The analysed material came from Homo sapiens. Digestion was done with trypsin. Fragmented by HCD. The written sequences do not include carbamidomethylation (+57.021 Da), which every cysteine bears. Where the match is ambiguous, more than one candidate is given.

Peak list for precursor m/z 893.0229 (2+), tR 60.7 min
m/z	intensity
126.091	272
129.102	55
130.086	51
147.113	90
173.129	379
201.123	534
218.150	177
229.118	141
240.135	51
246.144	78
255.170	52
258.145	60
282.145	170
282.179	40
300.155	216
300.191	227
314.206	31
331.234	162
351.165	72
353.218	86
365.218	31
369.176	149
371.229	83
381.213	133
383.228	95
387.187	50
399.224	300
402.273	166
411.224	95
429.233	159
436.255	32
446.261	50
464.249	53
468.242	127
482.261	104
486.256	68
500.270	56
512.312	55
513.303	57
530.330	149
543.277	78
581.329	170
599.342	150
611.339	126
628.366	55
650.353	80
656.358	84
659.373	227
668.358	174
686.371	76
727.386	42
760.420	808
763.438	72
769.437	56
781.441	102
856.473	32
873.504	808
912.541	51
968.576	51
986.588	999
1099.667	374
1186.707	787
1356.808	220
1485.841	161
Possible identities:
1. SIVEK(ac)SILLTEQALAK | near certain
Modifications: acetylation on K5
Molecular formula: C80H141N19O26
Precursor mass error: +1.0 ppm
Intensity explained: 88%
Bonds covered: 14 of 15
Protein match: Extracellular glycoprotein lacritin (LACRT, Q9GZZ8)
Location: 86-101
Peak labels: 986.59: y9, 873.50: y8, 760.42: y7, 1186.71: y11, 201.12: b2, 173.13: a2, 1099.67: y10, 399.22: int VEK(ac), 126.09: Imm-K(ac)-NH3, 300.19: b3, 659.37: y6, 1356.81: y12, 300.16: int EK(ac), 218.15: y2, 668.36: b6-H2O, 581.33: b5-H2O, 282.15: int EK(ac)-H2O, 402.27: y4, 331.23: y3, 1485.84: y13, 429.23: b4, 599.34: b5, 530.33: y5, 369.18: int EK(ac)S-H2O, 229.12: int VE, 381.21: int VEK(ac)-H2O, 781.44: b7-H2O, 411.22: b4-H2O, 147.11: y1, 353.22: int K(ac)SI-H2O, 371.23: int K(ac)SI, 686.37: b6, 486.26: int VEK(ac)S, 258.15: int K(ac)S, 513.30: y5-NH3, 500.27: int EK(ac)SI, 129.10: y1-H2O, 628.37: b11^2, 240.14: int K(ac)S-H2O, 912.54: b8, 130.09: y1-NH3, 968.58: y9-H2O, 387.19: int EK(ac)S, 282.18: b3-H2O, 856.47: y8-NH3, 314.21: y3-NH3